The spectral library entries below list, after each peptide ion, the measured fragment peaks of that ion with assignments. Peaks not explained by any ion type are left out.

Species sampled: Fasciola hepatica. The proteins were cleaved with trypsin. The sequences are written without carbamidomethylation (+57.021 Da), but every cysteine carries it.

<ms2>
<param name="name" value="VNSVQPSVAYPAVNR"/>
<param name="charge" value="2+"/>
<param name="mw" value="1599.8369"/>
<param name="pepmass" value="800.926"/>
<x>283.140 301.153 355.199 382.207 400.218 510.269 528.287 539.298 556.325 601.327 719.372 790.420 793.424 811.415 976.512 1045.537 1055.553 1073.568 1183.637 1184.602 1201.638</x>
<int>131 167 93 111 93 98 209 74 335 103 111 352 56 79 74 93 56 1000 98 158 355</int>
<annotation>"b3-H2O" "b3" "int PSVA" "b4-H2O" "b4" "b5-H2O" "b5" "y5-NH3" "y5" "y11^2" "y6" "y7" "b8-H2O" "b8" "y9" "b10" "y10-H2O" "y10" "y11-H2O" "y11-NH3" "y11"</annotation>
</ms2>
ID confidence: very strong

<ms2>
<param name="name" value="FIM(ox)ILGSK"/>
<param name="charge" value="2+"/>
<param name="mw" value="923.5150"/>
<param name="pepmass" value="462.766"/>
<x>120.081 233.169 261.160 291.168 404.247 408.193 517.334 646.360 664.368 777.458</x>
<int>114 416 228 92 174 212 144 75 1000 115</int>
<annotation>"immonium F" "a2" "b2" "y3" "y4" "b3" "y5" "y6-H2O" "y6" "y7"</annotation>
</ms2>
ID confidence: very strong

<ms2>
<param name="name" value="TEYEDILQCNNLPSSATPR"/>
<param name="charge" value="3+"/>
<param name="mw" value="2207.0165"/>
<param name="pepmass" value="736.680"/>
<x>231.100 272.176 358.184 373.223 394.159 408.138 517.184 523.202 531.291 620.220 638.231 715.375 723.313 751.312 828.447 1039.515 1056.524 1216.566 1380.567 1457.712 1493.650</x>
<int>77 62 44 41 53 68 57 48 64 62 89 1000 48 110 62 48 60 66 51 59 170</int>
<annotation>"b2" "y2" "y7^2" "y3" "b3" "int YED" "int QCNN" "b4" "y5" "b5-H2O" "b5" "y7" "a6" "b6" "y8" "y10-NH3" "y10" "y11" "b11" "y13" "b12"</annotation>
</ms2>
ID confidence: very strong